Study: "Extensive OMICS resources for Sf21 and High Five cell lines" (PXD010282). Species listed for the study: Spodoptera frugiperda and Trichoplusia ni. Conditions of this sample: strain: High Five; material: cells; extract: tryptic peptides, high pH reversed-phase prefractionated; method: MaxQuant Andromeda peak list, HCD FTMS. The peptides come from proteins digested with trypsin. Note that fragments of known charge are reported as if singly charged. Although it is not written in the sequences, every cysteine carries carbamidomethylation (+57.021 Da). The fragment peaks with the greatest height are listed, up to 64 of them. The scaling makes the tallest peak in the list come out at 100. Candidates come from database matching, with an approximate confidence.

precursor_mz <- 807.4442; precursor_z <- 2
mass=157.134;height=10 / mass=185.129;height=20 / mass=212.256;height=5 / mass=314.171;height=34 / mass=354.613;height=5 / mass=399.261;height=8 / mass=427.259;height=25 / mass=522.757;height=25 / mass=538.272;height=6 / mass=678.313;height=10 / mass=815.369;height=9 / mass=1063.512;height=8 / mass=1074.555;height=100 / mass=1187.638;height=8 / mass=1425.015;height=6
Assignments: 678.31 is y5, 1074.56 is y9, 1187.64 is y10 +L, 185.13 is b2 +AI, 314.17 is b3 +E, 427.26 is b4 +I, 157.13 is a2, 399.26 is a4
Likeliest peptide: AIEILPSLVCEEIK, probability 0.90
PTMs: only the fixed ones | Precursor mass error: -0.5 ppm | Matched intensity: 77% | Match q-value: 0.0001 | Source protein: T-complex protein 1 subunit theta (LOC113498305, A0A7E5W0E1) | Protein positions: 139-152 | Taxon: Trichoplusia ni | Neutral mass: 1612.874 Da | Order not shown by the fragments: A1-I2, P6-V9, C10-K14